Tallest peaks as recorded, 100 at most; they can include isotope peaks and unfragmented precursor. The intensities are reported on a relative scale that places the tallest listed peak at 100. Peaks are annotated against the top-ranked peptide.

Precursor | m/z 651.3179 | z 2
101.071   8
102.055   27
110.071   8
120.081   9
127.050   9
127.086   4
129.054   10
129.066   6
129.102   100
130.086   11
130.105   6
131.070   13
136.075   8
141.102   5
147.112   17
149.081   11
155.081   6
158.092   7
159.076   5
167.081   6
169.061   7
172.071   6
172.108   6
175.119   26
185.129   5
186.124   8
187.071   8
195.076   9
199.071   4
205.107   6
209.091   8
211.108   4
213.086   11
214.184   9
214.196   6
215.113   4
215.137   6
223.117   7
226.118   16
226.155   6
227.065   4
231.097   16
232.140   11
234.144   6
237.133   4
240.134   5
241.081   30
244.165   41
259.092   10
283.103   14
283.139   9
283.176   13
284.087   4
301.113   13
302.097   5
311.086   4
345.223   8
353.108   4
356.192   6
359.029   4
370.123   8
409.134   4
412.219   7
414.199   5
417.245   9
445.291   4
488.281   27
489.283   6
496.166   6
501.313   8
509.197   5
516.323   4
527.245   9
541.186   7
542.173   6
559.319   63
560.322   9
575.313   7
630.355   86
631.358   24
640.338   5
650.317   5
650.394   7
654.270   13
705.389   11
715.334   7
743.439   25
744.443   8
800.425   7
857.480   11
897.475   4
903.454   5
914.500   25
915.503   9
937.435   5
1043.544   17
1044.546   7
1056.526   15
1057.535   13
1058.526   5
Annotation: y(1) +R (175.119); y(2) +K[Glutaryl] (417.245); y(3) +A (488.281); y(4) +A (559.319); y(5) +A (630.355); y(6) +L (743.439); y(7) +N (857.480); y(8) +G (914.500); y(9) +E (1043.544); b(2) +EE (259.092); y(1)-NH3 (158.092); y(8)-NH3 (897.475); b(2)-H2O (241.081); b(3)-H2O (370.123); b(5)-H2O (541.186); b(5)-NH3 (542.173); b(6)-H2O (654.270); a(1) (102.055); a(2) (231.097); internal EGN-H2O (283.103); internal EGN (301.113); internal GNLA (356.192); internal EGNL (414.199); y(3) isotope (489.283); y(4) isotope (560.322); y(5) isotope (631.358); y(6) isotope (744.443); y(8) isotope (915.503); y(9) isotope (1044.546)
Assignment: EEEGNLAAAK[Glutaryl]R
Confidence: strong, 90%
PTMs: glutarylation on K10 | Elemental formula: C53H88N16O22 | Theoretical neutral mass: 1300.6259 Da | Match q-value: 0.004 | Protein match: Cingulin (Cgn, P59242) | Protein positions: 774-784 | Organism: Mus musculus | Precursor neutral mass: 1300.621 Da

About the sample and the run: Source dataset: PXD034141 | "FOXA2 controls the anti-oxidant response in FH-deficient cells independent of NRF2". The sample under study is from Mus musculus. Sample details: strain: Fh1fl/fl cell line; material: cells; genotype: wild type (Fh1 floxed); time: 48 hours culture; extract: RIME immunoprecipitation, on-bead tryptic digest. Digest: trypsin. Instrument and fragmentation method: Q Exactive HF, HCD.